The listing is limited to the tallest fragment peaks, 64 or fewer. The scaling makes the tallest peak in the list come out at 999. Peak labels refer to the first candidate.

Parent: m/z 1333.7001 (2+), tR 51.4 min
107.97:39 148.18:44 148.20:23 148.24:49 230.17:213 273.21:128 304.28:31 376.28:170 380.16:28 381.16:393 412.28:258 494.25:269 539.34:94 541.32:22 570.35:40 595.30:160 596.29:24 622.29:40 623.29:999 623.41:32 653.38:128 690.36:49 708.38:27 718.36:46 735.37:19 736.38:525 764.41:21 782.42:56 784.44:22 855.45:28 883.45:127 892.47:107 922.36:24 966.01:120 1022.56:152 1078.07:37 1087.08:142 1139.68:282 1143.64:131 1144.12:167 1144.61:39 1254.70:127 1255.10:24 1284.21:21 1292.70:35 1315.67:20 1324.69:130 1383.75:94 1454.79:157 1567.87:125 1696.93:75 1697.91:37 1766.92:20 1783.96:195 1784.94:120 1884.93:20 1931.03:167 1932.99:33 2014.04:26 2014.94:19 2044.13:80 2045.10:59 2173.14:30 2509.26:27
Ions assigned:
mz,ion
376.28,y1
539.34,y2
653.38,y3
782.42,y4
1139.68,y5
1254.70,y6
1383.75,y7
1454.79,y8
1567.87,y9
784.44,y9^2+
1696.93,y10
1783.96,y11
892.47,y11^2+
1931.03,y12
966.01,y12^2+
2044.13,y13
1022.56,y13^2+
2173.14,y14
1087.08,y14^2+
1143.64,y15^2+
381.16,b1
494.25,b2
623.29,b3
736.38,b4
883.45,b5
2014.04,b13
764.41,y4-H2O
1766.92,y11-NH3
1078.07,y14-H2O^2+
718.36,b4-H2O
595.30,a3
708.38,a4
855.45,a5
1324.69,parent-H2O^2+
230.17,cleaved tag
Assignment: [+229.1629]-C[+47.9847]LELFSELAEDK[+229.1629]ENYK[+229.1629] [fairly confident, 90%]
Mods: a TMT 6/10/11-plex tag on the N-terminus, trioxidation on C1, a TMT 6/10/11-plex tag on K12 and a TMT 6/10/11-plex tag on K16
Precursor error: +3.4 ppm
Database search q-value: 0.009
Organism: Rattus norvegicus
Observed mass: 2665.386 Da
Residues the ladder does not order: none

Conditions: Species: Rattus norvegicus. Experimental condition: material: adenohypophysis; multiplexed conditions: negative control and GnRH (gonadorelin) treated. Proteolysis: trypsin. Fragmentation by HCD; spectra measured on Q Exactive HF.